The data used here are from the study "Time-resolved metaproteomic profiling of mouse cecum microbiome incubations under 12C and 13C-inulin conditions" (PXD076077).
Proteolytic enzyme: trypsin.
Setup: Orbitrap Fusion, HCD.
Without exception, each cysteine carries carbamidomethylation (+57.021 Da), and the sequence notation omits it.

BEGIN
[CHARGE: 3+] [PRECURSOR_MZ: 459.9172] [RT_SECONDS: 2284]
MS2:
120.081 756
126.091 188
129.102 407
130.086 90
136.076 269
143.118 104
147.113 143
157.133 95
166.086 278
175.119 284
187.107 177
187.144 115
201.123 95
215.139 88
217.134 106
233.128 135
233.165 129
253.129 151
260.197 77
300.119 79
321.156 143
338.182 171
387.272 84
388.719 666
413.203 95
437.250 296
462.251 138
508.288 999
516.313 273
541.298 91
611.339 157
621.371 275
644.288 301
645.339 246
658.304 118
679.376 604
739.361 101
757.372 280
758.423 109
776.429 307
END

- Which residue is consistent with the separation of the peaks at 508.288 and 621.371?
  The gap amounts to 113.083; the matching residue is leucine or isoleucine (L/I) at residue mass 113.084.

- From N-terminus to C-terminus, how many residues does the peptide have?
  12 residues.

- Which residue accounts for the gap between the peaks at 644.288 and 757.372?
  The step is 113.084; leucine or isoleucine (L/I) has residue mass 113.084 and matches it.

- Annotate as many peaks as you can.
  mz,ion
175.119,y1 +R
338.182,y2 +Y
437.250,y3 +V
508.288,y4 +A
621.371,y5 +I
644.288,b6
757.372,b7 +I
321.156,y2-NH3
739.361,b7-H2O
300.119,int(PSD)
413.203,int(PSDI)
136.076,imm. Y

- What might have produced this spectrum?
  DTKPSDIIAVYR, secure, 99%

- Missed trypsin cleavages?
  Missed sites: 0.

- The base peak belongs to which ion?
  At m/z 508.288: y4, corresponding to the last 4 residues (AVYR), charge 1+.